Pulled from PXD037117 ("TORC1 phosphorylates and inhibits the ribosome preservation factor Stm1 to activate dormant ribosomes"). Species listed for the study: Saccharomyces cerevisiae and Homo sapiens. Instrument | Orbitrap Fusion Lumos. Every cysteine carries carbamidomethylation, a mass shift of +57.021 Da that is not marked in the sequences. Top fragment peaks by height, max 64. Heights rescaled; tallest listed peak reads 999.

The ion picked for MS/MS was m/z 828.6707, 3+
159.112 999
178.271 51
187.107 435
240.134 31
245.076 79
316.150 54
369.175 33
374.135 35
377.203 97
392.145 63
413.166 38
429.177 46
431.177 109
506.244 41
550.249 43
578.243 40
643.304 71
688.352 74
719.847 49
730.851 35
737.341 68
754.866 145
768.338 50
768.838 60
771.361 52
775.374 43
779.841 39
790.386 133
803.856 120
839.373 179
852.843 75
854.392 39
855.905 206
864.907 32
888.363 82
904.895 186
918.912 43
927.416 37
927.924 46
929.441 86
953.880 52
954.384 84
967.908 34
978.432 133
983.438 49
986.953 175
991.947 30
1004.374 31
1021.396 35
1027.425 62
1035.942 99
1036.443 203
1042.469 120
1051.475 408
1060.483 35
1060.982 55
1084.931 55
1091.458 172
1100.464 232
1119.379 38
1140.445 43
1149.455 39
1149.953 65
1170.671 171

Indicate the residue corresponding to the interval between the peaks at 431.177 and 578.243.
That is a gap of 147.066, so it matches phenylalanine (F) (residue mass 147.068).

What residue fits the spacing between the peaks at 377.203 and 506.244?
Difference 129.041, in line with glutamate (E) (residue mass 129.043).

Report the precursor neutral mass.
The calculation (m/z − 1.00728) × 3 returns 2482.990 Da.

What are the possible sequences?
SVEDFMAAMQRVS[Phospho]T[Phospho]QHEKET
Conf.: firm, 99%

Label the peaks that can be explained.
y3 377.203, y4 506.244, y5 643.304, y6 771.361, y8 1119.379, y13^2+ 852.843, y14^2+ 888.363, y15^2+ 953.880, y16^2+ 1027.425, y17^2+ 1084.931, y18^2+ 1149.455, b2 187.107, b3 316.150, b4 431.177, b5 578.243, y7-H3PO4 854.392, y8-H3PO4 1021.396, y12-H3PO4^2+ 768.338, y13-H3PO4^2+ 803.856, y14-H3PO4^2+ 839.373, y15-H3PO4^2+ 904.895, y16-H3PO4^2+ 978.432, y17-H3PO4^2+ 1035.942, y18-H3PO4^2+ 1100.464, y18-H2O^2+ 1140.445, b4-H2O 413.166, a2 159.112, a5 550.249, int(ED) 245.076, int(EDF-H2O) 374.135, int(EDF) 392.145, y12-H3PO4^2+ isotope 768.838, y15^2+ isotope 954.384, y17-H3PO4^2+ isotope 1036.443, y18^2+ isotope 1149.953

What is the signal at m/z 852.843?
The m/z 852.843 peak is y13^2+, meaning the last 13 residues (AMQRVSTQHEKET), charge 2+.

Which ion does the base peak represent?
The peak at m/z 159.112 comes from a2, that is, the first 2 residues (SV), charge 1+, minus CO.